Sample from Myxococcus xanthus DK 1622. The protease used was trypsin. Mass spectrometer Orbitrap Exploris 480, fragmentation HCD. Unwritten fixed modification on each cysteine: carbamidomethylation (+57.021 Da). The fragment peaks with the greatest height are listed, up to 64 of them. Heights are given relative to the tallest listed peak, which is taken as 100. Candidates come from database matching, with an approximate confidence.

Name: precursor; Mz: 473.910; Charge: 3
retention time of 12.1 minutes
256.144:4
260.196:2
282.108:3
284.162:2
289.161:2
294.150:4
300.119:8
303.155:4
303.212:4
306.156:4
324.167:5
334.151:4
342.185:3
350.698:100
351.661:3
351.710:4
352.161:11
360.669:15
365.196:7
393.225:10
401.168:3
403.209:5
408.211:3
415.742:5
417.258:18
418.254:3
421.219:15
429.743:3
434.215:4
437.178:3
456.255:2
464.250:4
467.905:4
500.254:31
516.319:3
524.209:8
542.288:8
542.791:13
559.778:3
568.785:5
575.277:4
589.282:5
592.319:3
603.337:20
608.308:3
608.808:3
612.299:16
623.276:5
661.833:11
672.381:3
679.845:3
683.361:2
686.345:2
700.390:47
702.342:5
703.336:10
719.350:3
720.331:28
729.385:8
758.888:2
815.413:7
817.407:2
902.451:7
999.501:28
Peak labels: 303.212 is y2 +KR, 417.258 is y3 +N, 603.337 is y4 +W, 700.390 is y5 +P, 350.698 is y5(2+), 815.413 is y6 +D, 408.211 is y6(2+), 902.451 is y7 +S, 999.501 is y8 +P, 500.254 is y8(2+), 568.785 is y9(2+) +H, 612.299 is y10(2+) +S, 661.833 is y11(2+) +V, 284.162 is b3 +PVS, 421.219 is b4 +H, 303.155 is b6(2+) +PS, 720.331 is b7 +D, 360.669 is b7(2+), 683.361 is y5-17, 342.185 is y5-17(2+), 559.778 is y9-18(2+), 403.209 is b4-18, 294.150 is b6-18(2+), 351.661 is b7-18(2+), 393.225 is a4, 467.905 is parent-18(3+), 282.108 is internal PSD-18, 300.119 is internal PSD, 306.156 is internal VSH-18, 324.167 is internal VSH, 437.178 is internal HPSD
Interpretation: PVSHPSDPWNKR (99%)
Molecular formula: C63H94N20O18; Theoretical neutral mass: 1418.7055 Da; Protein: NADH-quinone oxidoreductase subunit I (nuoI, Q1D8T0); Residues: 180-191; Species: Myxococcus xanthus; Neutral mass: 1418.708 Da; Cleavage: one end was not made by the enzyme; Residues the ladder does not order: K11-R12